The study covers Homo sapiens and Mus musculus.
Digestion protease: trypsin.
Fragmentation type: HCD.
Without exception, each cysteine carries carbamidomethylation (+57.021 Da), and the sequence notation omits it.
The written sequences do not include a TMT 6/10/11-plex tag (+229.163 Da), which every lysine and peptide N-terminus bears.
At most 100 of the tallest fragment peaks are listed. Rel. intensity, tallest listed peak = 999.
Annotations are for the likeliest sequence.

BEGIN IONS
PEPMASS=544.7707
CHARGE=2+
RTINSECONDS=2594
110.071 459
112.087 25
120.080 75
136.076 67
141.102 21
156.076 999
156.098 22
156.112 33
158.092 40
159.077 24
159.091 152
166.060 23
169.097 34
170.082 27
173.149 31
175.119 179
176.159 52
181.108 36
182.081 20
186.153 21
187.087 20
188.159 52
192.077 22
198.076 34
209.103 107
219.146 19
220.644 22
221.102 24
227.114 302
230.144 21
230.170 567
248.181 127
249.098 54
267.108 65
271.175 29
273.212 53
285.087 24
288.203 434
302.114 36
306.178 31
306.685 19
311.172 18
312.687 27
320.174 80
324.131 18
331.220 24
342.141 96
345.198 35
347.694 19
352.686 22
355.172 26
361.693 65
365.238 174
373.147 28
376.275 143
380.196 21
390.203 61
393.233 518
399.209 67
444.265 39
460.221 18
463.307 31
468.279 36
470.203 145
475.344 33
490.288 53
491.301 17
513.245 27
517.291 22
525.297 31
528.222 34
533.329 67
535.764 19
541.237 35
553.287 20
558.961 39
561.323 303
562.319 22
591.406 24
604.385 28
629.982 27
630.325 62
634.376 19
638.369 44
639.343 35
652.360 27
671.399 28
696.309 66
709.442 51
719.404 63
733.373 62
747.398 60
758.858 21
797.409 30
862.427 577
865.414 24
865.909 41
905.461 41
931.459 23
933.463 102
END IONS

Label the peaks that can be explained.
156.076 (y1) | 227.114 (y2) | 342.141 (y3) | 528.222 (y4) | 696.309 (y6) | 393.233 (b1) | 490.288 (b2) | 561.323 (b3) | 747.398 (b4) | 862.427 (b5) | 933.463 (b6) | 209.103 (y2-H2O) | 324.131 (y3-H2O) | 365.238 (a1) | 533.329 (a3) | 719.404 (a4) | 535.764 (parent-H2O++) | 141.102 (int PA-CO) | 169.097 (int PA) | 302.114 (int WD) | 373.147 (int AWD) | 470.203 (int PAWD) | 541.237 (int PAWDA) | 110.071 (H immonium) | 136.076 (Y immonium) | 159.091 (W immonium) | 230.170 (tag ion)

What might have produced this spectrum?
1. YPAWDAH 98%